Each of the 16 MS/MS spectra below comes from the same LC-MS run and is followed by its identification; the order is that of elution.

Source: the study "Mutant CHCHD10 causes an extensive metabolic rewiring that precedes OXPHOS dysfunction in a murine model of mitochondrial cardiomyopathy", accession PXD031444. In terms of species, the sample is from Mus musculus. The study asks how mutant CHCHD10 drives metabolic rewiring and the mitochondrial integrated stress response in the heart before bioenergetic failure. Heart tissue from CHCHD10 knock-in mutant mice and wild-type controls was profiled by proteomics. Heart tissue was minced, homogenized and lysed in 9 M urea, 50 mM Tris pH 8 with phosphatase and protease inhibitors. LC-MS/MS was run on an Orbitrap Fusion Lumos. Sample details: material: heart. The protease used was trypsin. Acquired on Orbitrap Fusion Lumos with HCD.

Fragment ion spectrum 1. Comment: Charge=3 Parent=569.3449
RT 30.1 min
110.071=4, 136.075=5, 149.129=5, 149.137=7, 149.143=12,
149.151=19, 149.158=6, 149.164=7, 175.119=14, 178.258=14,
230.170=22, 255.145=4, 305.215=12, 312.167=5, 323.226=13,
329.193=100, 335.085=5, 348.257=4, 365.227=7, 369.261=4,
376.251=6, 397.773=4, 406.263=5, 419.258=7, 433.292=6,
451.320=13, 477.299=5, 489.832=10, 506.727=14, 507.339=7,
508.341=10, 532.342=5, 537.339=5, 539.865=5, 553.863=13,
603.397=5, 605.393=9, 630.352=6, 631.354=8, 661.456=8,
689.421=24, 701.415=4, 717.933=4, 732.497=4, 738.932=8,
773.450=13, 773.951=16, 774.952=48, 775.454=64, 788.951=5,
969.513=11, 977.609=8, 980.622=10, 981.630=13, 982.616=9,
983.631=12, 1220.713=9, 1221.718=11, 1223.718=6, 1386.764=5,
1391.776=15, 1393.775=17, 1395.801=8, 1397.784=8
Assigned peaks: y1 (175.12), y2-17 (255.15), intact tag (305.22), y3-17 (312.17), y3 (329.19), b1(2+) (369.26), b2(2+) (397.77), b3(2+) (433.29), b4(2+) (489.83), b5(2+) (553.86), b6(2+) (603.40), b8(2+) (689.42), b9(2+) (717.93), y10 (969.51)
Best match: (tmtpro)-K(tmtpro)GALQVGDGPR
Estimated confidence: 99%
Elemental formula: C62[13C]14H130N18[15N]4O21
Precursor mass error: -0.2 ppm
Protein match: Agrin (Agrn, A2ASQ1)
Location: 1617-1627
Order not fixed by the main ion series: G7-D8

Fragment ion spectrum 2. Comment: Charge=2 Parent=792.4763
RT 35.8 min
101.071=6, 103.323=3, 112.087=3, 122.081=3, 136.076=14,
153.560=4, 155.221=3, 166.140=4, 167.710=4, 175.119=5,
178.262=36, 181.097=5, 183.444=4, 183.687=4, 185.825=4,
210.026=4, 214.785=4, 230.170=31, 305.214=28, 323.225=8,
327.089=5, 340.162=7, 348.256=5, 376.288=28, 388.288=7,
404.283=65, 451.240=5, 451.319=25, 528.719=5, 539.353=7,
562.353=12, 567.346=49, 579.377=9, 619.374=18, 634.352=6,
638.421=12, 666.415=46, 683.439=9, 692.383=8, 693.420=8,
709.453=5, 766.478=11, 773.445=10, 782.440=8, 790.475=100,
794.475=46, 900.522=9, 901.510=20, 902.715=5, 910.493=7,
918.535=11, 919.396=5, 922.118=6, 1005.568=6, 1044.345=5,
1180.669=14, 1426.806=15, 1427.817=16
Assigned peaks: Q immonium (101.07), Y immonium (136.08), intact tag (305.21), internal-QPN (340.16), a1 (376.29), b1 (404.28), y1 (451.32), a2 (539.35), y2-17 (562.35), b2 (567.35), y2 (579.38), a3 (638.42), b3 (666.42), y3 (693.42), a4 (766.48), y4-17 (773.45), y4 (790.48), b4 (794.48), y5-17 (901.51), y5 (918.54), b6 (1005.57), y7 (1180.67)
Best match: (tmtpro)-VYVQPNQK(tmtpro)
Estimated confidence: 99%
Elemental formula: C60[13C]14H120N14[15N]4O19
Precursor mass error: +3.3 ppm
Protein match: Glutamyl aminopeptidase (Enpep, P16406)
Location: 301-308
Order not fixed by the main ion series: none

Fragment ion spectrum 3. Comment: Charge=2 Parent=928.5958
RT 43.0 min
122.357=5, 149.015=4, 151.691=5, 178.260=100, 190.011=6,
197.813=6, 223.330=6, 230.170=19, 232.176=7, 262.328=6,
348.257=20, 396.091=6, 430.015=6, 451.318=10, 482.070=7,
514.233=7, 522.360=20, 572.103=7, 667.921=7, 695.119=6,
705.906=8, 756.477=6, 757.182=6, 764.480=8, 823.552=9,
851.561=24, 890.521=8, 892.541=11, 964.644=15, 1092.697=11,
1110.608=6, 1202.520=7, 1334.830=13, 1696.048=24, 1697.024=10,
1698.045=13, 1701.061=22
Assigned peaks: y1 (451.32), y2 (522.36), b6(2+) (667.92), y4 (764.48), a2 (823.55), b2 (851.56), y5 (892.54), b3 (964.64), b4 (1092.70), b6 (1334.83)
Best match: (tmtpro)-NK(tmtpro)IQLEAK(tmtpro)
Estimated confidence: 98%
Elemental formula: C65[13C]21H149N15[15N]6O22
Precursor mass error: +3.1 ppm
Order not fixed by the main ion series: N1-K2, L5-E6

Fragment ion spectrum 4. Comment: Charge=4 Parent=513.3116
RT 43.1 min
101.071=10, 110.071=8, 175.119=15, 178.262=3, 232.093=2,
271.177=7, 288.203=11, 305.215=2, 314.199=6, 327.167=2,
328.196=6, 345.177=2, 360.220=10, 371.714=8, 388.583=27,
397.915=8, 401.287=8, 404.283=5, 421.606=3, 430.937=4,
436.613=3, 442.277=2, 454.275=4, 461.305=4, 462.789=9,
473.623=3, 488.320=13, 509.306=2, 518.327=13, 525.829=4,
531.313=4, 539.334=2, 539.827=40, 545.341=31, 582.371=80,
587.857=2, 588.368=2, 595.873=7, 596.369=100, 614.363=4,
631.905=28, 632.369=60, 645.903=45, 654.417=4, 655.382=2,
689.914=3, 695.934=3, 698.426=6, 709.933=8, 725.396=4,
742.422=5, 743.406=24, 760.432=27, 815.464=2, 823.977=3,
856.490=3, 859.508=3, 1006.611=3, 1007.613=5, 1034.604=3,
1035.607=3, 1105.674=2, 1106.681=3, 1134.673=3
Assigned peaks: Q immonium (101.07), H immonium (110.07), y1 (175.12), internal-SGS (232.09), y2-17 (271.18), y2 (288.20), intact tag (305.22), b4(2+) (328.20), internal-SGSI (345.18), b8(3+) (360.22), y7-18(2+) (371.71), b9(3+) (397.92), y3 (401.29), b1 (404.28), b10(3+) (430.94), b6-17(2+) (454.28), b2 (461.31), b6(2+) (462.79), b11(3+) (473.62), y4 (488.32), b3 (518.33), b8-17(2+) (531.31), b8(2+) (539.83), y5 (545.34), b9-17(2+) (587.86), b9(2+) (596.37), y6-18 (614.36), y6 (632.37), b10(2+) (645.90), b4 (655.38), y13-17(2+) (689.91), y13(2+) (698.43), b11(2+) (709.93), y7-18 (742.42), y7-17 (743.41), y7 (760.43), y16-17(2+) (815.46), y16(2+) (823.98), y8 (859.51)
Best match: (tmtpro)-VGGHLRPGIVQSGSIIR
Estimated confidence: 99%
Elemental formula: C84[13C]7H157N27[15N]2O24
Precursor mass error: +2.0 ppm
Protein match: Basement membrane-specific heparan sulfate proteoglycan core protein (Hspg2, E9PZ16)
Location: 3521-3537
Order not fixed by the main ion series: L5-R6, P7-G8

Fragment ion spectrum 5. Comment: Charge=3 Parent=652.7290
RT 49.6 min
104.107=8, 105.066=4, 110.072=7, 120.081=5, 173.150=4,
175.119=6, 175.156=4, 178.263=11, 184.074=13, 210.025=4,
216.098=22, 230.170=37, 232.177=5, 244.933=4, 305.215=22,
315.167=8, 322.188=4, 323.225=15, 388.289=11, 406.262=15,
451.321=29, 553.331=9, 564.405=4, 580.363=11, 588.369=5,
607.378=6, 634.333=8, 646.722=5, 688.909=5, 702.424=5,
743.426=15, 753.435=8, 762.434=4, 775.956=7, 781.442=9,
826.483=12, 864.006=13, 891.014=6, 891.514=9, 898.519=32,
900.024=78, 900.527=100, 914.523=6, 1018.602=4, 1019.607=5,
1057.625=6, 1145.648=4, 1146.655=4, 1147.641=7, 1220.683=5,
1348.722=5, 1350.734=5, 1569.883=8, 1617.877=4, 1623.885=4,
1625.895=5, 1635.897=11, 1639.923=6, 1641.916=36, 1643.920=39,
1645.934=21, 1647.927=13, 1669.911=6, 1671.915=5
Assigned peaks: F immonium (120.08), intact tag (305.22), b1 (406.26), y1 (451.32), b2 (553.33), y2 (580.36), y4(2+) (588.37), b5(2+) (607.38), precursor-18(3+) (646.72), b6(2+) (688.91), y6(2+) (702.42), y3 (743.43), b7(2+) (753.44), y7(2+) (775.96), b4 (781.44)
Best match: (tmtpro)-TFVEK(tmtpro)YEK(tmtpro)
Estimated confidence: 99%
Elemental formula: C73[13C]21H149N13[15N]6O24
Precursor mass error: +5.2 ppm
Protein match: Hsp90 co-chaperone Cdc37 (Cdc37, Q61081)
Location: 151-158
Order not fixed by the main ion series: V3-E4

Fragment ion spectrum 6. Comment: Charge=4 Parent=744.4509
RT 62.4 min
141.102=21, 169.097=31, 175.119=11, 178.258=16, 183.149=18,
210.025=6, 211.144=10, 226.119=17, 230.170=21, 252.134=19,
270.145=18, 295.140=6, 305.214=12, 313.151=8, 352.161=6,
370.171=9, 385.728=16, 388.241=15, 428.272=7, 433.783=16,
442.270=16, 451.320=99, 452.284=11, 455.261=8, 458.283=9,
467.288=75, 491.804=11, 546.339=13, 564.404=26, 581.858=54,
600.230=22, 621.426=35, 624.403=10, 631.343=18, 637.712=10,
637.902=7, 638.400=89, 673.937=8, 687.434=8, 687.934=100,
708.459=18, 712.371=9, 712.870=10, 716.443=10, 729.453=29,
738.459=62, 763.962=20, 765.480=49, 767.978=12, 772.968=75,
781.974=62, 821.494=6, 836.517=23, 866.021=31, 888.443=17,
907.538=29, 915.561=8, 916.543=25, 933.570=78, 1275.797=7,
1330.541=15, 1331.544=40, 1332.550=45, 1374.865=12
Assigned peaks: internal-PA-28 (141.10), internal-PA (169.10), internal-PL-28 (183.15), internal-PL (211.14), internal-PQ (226.12), internal-PAT-18 (252.13), internal-PAT (270.15), intact tag (305.21), internal-PAGS (313.15), internal-PAGSG (370.17), b2(2+) (433.78), y1 (451.32), y7-18(2+) (458.28), y7(2+) (467.29), b4(2+) (546.34), y2 (564.40), b5(2+) (581.86), y3 (621.43), b6(2+) (638.40), b7(2+) (687.93), y4 (708.46), b8-18(2+) (729.45), b8(2+) (738.46), y5 (765.48), b9-18(2+) (772.97), b9(2+) (781.97), b10-18(2+) (821.49), y6 (836.52), b11(2+) (866.02), b12-18(2+) (907.54), y7-18 (915.56), b12(2+) (916.54), y7 (933.57), b6 (1275.80), b7 (1374.87)
Best match: (tmtpro)-EK(tmtpro)PQALVTSPATPLPAGSGIK(tmtpro)
Estimated confidence: 98%
Elemental formula: C116[13C]21H231N27[15N]6O38
Precursor mass error: +2.0 ppm
Protein match: Craniofacial development protein 1 (Cfdp1, O88271)
Location: 195-215
Order not fixed by the main ion series: E1-K2, P3-Q4, P10-A11, P13-L14

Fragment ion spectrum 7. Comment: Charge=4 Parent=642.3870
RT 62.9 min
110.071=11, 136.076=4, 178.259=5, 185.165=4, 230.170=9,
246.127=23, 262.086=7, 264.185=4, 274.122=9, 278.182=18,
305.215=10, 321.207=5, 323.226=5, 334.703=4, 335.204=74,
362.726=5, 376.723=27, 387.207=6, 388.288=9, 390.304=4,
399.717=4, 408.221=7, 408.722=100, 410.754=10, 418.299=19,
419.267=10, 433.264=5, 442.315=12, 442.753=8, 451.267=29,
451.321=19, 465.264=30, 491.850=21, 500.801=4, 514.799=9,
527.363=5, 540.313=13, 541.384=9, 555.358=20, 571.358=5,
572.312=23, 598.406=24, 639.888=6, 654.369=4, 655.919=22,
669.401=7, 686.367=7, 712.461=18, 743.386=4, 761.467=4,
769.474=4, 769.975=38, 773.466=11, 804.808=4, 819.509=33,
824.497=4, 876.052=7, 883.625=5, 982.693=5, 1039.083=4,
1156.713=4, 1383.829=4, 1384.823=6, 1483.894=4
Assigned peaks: H immonium (110.07), internal-NM(ox) (262.09), b2(2+) (278.18), intact tag (305.22), b3(2+) (335.20), a1 (390.30), b4-18(2+) (399.72), b4(2+) (408.72), b1 (418.30), y2(2+) (442.32), y1 (451.32), b5(2+) (465.26), y3(2+) (491.85), b6(2+) (514.80), a2 (527.36), y4(2+) (541.38), b2 (555.36), b7(2+) (572.31), y5(2+) (598.41), y6(2+) (655.92), b3 (669.40), b9(2+) (686.37), y7(2+) (712.46), b10(2+) (743.39), y8-17(2+) (761.47), y8(2+) (769.98), y9(2+) (819.51), y10(2+) (876.05), y2 (883.63), y3 (982.69)
Best match: (tmtpro)-LHNM(ox)IVDLDNVVK(tmtpro)K(tmtpro)
Estimated confidence: 99%
Elemental formula: C96[13C]21H199N23[15N]6O31S
Precursor mass error: +2.1 ppm
Protein match: MICOS complex subunit Mic60 (Immt, Q8CAQ8)
Location: 330-343
Order not fixed by the main ion series: none

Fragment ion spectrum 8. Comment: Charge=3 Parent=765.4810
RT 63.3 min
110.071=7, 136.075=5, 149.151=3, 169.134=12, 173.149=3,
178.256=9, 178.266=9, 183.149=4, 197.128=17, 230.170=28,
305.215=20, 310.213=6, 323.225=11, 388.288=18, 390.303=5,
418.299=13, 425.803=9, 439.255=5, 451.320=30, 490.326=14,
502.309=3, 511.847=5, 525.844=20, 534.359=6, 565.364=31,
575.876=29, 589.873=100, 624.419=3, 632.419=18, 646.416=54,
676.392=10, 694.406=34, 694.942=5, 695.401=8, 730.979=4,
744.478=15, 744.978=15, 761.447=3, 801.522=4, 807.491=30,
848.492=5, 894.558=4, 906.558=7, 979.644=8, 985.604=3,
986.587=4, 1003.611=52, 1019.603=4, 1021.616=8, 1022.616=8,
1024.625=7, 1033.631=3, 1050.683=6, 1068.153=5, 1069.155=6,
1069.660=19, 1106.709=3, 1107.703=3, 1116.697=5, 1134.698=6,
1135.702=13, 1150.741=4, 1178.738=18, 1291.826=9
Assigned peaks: internal-PV-28 (169.13), internal-PV (197.13), intact tag (305.22), internal-LPV (310.21), a1 (390.30), b1 (418.30), b2(2+) (425.80), internal-PVIE (439.26), y1 (451.32), b3(2+) (490.33), y6(2+) (502.31), b4(2+) (525.84), y2 (565.36), b5(2+) (589.87), b6(2+) (646.42), y3-18 (676.39), y3 (694.41), b7(2+) (694.94), b8(2+) (744.48), b8(2+)+i (744.98), internal-K(tmtpro)EAQ (761.45), y4 (807.49), y5 (906.56), b3 (979.64), y6-18 (985.60), y6-17 (986.59), y6 (1003.61), b4 (1050.68), y7 (1116.70), a5 (1150.74), b5 (1178.74), b6 (1291.83)
Best match: (tmtpro)-LK(tmtpro)EAQLPVIENK(tmtpro)
Estimated confidence: 99%
Elemental formula: C86[13C]21H183N19[15N]6O28
Precursor mass error: +0.9 ppm
Protein match: Plasminogen (Plg, P20918)
Location: 718-729
Order not fixed by the main ion series: none

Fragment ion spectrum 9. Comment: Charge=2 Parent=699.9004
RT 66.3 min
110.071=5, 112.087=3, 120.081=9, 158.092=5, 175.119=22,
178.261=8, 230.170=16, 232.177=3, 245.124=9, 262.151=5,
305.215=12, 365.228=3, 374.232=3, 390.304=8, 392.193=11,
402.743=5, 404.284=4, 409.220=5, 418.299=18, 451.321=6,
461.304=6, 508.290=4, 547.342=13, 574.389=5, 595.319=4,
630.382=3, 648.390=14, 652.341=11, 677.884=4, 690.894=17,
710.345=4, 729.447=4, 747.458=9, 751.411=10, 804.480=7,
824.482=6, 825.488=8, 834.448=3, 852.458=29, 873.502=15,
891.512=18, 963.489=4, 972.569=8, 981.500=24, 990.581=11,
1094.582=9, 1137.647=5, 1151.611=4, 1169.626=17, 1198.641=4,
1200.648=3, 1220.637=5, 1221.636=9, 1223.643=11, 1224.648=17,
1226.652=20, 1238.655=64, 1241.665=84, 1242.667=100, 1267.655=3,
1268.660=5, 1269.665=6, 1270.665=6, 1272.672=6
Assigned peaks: R-17 immonium (112.09), F immonium (120.08), y1-17 (158.09), y1 (175.12), y2-17 (245.12), y2 (262.15), intact tag (305.22), a1 (390.30), y3-17 (392.19), y3 (409.22), b1 (418.30), y4 (508.29), b2 (547.34), y5 (595.32), b3-18 (630.38), b3 (648.39), y6 (652.34), precursor-18(2+) (690.89), b4-18 (729.45), b4 (747.46), y7 (751.41), b5 (804.48), y8-18 (834.45), y8 (852.46), b6-18 (873.50), b6 (891.51), y9-18 (963.49), b7-18 (972.57), y9 (981.50), b7 (990.58), b8 (1137.65)
Best match: (tmtpro)-LETVGSVFSR
Estimated confidence: 99%
Elemental formula: C56[13C]7H104N14[15N]2O19
Precursor mass error: +1.7 ppm
Protein match: Small ribosomal subunit protein mS23 (Mrps23, Q8VE22)
Location: 6-15
Order not fixed by the main ion series: none

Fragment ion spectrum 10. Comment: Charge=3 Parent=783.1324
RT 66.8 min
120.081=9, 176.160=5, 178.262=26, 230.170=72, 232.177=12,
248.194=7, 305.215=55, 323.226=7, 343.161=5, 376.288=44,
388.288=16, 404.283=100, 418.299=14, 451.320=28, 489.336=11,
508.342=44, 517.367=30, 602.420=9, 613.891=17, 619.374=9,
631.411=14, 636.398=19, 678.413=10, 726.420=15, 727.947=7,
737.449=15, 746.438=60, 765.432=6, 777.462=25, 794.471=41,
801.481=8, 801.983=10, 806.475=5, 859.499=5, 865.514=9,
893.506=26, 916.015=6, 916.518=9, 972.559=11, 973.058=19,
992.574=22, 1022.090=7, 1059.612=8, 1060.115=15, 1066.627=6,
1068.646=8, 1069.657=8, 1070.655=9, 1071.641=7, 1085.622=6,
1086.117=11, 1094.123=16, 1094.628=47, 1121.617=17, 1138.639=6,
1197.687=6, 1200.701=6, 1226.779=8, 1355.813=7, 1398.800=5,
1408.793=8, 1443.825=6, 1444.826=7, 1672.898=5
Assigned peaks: F immonium (120.08), intact tag (305.22), internal-IND (343.16), a1 (376.29), b1 (404.28), y1 (451.32), y2 (508.34), b2 (517.37), y6(2+) (613.89), y3-17 (619.37), b3 (631.41), y3 (636.40), y7(2+) (678.41), y8(2+) (727.95), y4 (737.45), b4 (746.44), b8(2+) (777.46), y5 (794.47), y9(2+) (801.48), y9(2+)+i (801.98), a5 (865.51), b5 (893.51), y11(2+) (916.02), y11(2+)+i (916.52), y12(2+) (972.56), y12(2+)+i (973.06), b6 (992.57), b7 (1121.62), y6 (1226.78), y7 (1355.81)
Best match: (tmtpro)-VINDFVEK(tmtpro)GTQGK(tmtpro)
Estimated confidence: 99%
Elemental formula: C87[13C]21H178N20[15N]6O30
Precursor mass error: +1.1 ppm
Order not fixed by the main ion series: none

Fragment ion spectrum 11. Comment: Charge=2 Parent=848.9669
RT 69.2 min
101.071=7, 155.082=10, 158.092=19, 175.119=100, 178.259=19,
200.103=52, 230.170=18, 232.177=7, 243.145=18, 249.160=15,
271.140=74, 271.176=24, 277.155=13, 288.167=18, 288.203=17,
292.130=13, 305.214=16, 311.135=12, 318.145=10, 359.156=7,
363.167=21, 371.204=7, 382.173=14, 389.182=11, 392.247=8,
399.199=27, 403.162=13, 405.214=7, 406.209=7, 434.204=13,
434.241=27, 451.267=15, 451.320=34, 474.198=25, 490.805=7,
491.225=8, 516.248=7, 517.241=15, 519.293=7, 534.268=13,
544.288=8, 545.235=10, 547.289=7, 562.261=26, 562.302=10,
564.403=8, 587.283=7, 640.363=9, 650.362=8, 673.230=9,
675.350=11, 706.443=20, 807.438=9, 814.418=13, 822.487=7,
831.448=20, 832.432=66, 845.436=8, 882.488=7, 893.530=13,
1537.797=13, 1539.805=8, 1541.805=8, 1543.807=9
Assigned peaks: intact tag (305.21), b1 (392.25), y1 (451.32), b3 (640.36), b5 (882.49)
Best match: (tmtpro)-STFIEC(cam)FGK(tmtpro)
Estimated confidence: 90%
Elemental formula: C65[13C]14H123N13[15N]4O21S
Precursor mass error: +2.4 ppm
Protein match: Methylmalonic aciduria type A homolog, mitochondrial (Mmaa, Q8C7H1)
Location: 154-162
Order not fixed by the main ion series: T2-F3, I4-E5, C6-G8

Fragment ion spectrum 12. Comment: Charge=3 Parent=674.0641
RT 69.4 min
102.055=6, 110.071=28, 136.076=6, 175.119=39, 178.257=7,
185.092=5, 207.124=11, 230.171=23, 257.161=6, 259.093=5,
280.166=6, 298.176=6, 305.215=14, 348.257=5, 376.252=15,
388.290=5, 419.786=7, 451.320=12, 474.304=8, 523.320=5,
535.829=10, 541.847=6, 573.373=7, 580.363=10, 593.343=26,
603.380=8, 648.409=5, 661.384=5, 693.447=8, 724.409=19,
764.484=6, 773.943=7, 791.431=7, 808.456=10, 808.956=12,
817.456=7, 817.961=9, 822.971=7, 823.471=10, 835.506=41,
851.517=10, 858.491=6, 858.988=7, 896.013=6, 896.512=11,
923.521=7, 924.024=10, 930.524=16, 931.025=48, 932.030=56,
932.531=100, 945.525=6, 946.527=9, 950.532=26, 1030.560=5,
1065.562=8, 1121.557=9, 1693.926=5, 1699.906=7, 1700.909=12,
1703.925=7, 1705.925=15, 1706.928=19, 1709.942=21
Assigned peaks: Y immonium (136.08), y1 (175.12), y2-17 (257.16), intact tag (305.22), a1 (348.26), b1 (376.25), y4 (474.30), b2 (523.32), b4(2+) (535.83), y5 (573.37), b5(2+) (593.34), b7(2+) (724.41), b8(2+) (773.94), b9-18(2+) (808.46), b9-18(2+)+i (808.96), b9(2+) (817.46), b9(2+)+i (817.96), y11(2+) (822.97), y11(2+)+i (823.47), y7 (835.51), y8 (950.53), y9 (1065.56)
Best match: (tmtpro)-AFK(tmtpro)DDYVVSLVR
Estimated confidence: 99%
Elemental formula: C81[13C]14H152N18[15N]4O25
Precursor mass error: +2.7 ppm
Protein match: Large ribosomal subunit protein mL39 (Mrpl39, Q9JKF7)
Location: 154-165
Order not fixed by the main ion series: Y6-V7, L10-V11

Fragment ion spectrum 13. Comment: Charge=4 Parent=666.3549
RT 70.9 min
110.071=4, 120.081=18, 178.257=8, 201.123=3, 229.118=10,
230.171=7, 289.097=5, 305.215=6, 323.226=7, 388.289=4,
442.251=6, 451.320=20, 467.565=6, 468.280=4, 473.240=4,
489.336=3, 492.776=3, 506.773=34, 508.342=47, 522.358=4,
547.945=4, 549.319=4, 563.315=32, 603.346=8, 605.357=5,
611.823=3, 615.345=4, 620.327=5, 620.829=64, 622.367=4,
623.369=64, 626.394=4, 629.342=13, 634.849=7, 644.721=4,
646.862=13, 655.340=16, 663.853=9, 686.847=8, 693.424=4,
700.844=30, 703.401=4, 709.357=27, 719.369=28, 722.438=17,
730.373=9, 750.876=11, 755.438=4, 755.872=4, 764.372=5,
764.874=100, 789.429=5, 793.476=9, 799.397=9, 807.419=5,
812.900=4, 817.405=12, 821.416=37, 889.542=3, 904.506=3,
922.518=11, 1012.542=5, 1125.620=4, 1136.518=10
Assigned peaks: H immonium (110.07), internal-ID-28 (201.12), internal-ID (229.12), internal-C(cam)Q (289.10), intact tag (305.22), b5(2+) (442.25), y1 (451.32), b2 (489.34), b6(2+) (506.77), y2 (508.34), b7(2+) (563.32), y3-18 (605.36), b8-18(2+) (611.82), b8(2+) (620.83), y3 (623.37), b3 (626.39), b9(2+) (700.84), y4 (722.44), b4 (755.44), b10-18(2+) (755.87), b10(2+) (764.87), y5 (793.48), b11-17(2+) (812.90), b11(2+) (821.42), y6-18 (904.51), y6 (922.52), b6 (1012.54), b7 (1125.62)
Best match: (tmtpro)-ALHEQEIDC(cam)QLVEAVDGK(tmtpro)
Estimated confidence: 99%
Elemental formula: C102[13C]14H190N26[15N]4O38S
Precursor mass error: -0.9 ppm
Protein match: Procollagen galactosyltransferase 1 (Colgalt1, Q8K297)
Location: 356-373
Order not fixed by the main ion series: A1-L2

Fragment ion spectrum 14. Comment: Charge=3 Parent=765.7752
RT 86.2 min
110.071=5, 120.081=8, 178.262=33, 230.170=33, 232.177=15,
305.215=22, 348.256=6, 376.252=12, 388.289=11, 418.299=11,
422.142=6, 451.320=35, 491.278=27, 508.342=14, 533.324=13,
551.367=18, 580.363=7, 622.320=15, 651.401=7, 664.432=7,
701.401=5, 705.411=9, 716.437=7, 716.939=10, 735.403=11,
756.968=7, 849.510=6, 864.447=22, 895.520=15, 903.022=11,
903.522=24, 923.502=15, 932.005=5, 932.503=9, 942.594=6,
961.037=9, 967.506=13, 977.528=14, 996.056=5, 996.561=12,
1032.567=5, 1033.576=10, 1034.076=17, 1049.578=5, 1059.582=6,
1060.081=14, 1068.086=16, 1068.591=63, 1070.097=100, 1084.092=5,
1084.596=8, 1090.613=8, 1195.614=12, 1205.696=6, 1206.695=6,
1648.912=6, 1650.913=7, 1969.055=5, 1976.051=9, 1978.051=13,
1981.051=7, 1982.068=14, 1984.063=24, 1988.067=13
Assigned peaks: F immonium (120.08), intact tag (305.22), a1 (348.26), b1 (376.25), y1 (451.32), b2 (491.28), y2 (580.36), b3 (622.32), y3 (651.40), y10(2+) (716.44), y10(2+)+i (716.94), b4 (735.40), b5 (864.45), y5 (895.52), y13(2+) (903.02), b6 (977.53), b7 (1090.61), y8 (1205.70), y8+i (1206.70)
Best match: (tmtpro)-ADMIELLGPRPFAEK(tmtpro)
Estimated confidence: 99%
Elemental formula: C92[13C]14H173N21[15N]4O28S
Precursor mass error: +3.7 ppm
Protein match: Mitochondrial inner membrane m-AAA protease component AFG3L1 (Afg3l1, Q920A7)
Location: 731-745
Order not fixed by the main ion series: G8-R10, P11-F12

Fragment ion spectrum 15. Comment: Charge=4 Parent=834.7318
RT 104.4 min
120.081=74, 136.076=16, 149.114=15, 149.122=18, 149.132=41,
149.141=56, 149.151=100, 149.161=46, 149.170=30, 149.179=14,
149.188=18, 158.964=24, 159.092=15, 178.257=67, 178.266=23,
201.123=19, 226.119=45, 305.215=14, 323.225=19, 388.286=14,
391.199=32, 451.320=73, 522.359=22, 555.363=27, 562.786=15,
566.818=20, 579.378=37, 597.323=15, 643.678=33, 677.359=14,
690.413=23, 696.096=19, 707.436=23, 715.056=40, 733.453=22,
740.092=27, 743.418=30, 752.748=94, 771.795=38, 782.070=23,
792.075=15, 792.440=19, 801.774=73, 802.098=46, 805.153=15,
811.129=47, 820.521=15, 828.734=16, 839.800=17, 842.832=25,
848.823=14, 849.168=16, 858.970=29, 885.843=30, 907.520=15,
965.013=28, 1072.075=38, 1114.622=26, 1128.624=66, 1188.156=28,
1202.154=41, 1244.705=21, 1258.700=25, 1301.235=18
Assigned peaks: F immonium (120.08), intact tag (305.22), y1 (451.32), y2 (579.38), b14(3+) (643.68), b15(3+) (677.36), y3-17 (690.41), y3 (707.44), b16(3+) (715.06), b17(3+) (752.75), b18(3+) (801.77), y4 (820.52), b12(2+) (858.97), b14(2+) (965.01), b16(2+) (1072.08), b17(2+) (1128.62), b18(2+) (1202.15), b19(2+) (1258.70)
Best match: (tmtpro)-RLPEVQGVFDRDPDTLLFLLQQK(tmtpro)
Estimated confidence: 90%
Elemental formula: C140[13C]14H249N35[15N]4O42
Precursor mass error: +2.5 ppm
Protein match: Nuclear receptor-binding factor 2 (Nrbf2, Q8VCQ3)
Location: 126-148
Order not fixed by the main ion series: R1-D12, P13-D14

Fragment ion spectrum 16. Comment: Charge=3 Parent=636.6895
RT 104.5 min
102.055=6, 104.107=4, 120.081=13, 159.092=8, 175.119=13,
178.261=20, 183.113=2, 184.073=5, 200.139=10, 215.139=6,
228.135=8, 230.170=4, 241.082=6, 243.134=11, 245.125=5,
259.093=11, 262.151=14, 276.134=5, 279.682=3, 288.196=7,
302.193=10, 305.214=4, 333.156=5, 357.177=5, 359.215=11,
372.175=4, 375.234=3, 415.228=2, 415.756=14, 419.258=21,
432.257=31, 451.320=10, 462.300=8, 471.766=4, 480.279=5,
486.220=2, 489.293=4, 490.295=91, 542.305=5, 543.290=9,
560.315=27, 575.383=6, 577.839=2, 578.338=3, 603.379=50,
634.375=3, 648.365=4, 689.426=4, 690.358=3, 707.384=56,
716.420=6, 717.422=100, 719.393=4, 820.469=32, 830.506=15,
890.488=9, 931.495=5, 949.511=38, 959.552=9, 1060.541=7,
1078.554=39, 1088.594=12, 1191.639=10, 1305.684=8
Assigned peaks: E immonium (102.06), F immonium (120.08), y1 (175.12), internal-IN-28 (200.14), internal-IE-28 (215.14), internal-IN (228.14), internal-EE-18 (241.08), internal-IE (243.13), y2-17 (245.13), internal-EE (259.09), y2 (262.15), internal-FQ (276.13), intact tag (305.21), internal-FQG (333.16), internal-NIE (357.18), internal-IEE (372.18), y3 (375.23), y4-17 (415.23), b1 (419.26), y4 (432.26), a2 (462.30), internal-NIEE (486.22), b2 (490.30), y5-18 (542.31), y5-17 (543.29), y5 (560.32), a3 (575.38), b3 (603.38), a4 (689.43), y6-17 (690.36), y6 (707.38), b4 (717.42), y7 (820.47), b5 (830.51), y8-18 (931.50), y8 (949.51), b6 (959.55), y9-18 (1060.54), y9 (1078.55), b7 (1088.59), y10 (1191.64), y11 (1305.68)
Best match: (tmtpro)-NAINIEELFQGISR
Estimated confidence: 99%
Elemental formula: C78[13C]7H139N21[15N]2O26
Precursor mass error: +1.5 ppm
Protein match: Ras-related protein Rab-31 (Rab31, Q921E2)
Location: 152-165
Order not fixed by the main ion series: none